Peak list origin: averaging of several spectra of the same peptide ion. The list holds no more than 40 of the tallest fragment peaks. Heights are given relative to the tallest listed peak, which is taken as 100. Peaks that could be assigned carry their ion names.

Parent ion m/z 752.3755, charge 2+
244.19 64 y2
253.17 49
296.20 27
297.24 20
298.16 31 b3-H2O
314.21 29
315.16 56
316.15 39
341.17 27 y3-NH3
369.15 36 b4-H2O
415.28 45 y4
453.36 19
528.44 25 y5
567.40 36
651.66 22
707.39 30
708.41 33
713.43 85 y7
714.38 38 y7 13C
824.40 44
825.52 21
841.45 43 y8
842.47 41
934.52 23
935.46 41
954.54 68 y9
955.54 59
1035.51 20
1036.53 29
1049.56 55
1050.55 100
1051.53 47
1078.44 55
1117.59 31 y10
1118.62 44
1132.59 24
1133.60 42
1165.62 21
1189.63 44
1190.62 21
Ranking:
1. AN(+0.98)EAYLQGQLGNPK, probability 65%
2. ANEAYLQGQLGN(+0.98)PK, probability 35%
The fragments leave the site open.

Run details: The biological source of the sample is Escherichia coli. The data were collected using HCD fragmentation. MS2 resolution: low (0.5 m/z tolerance).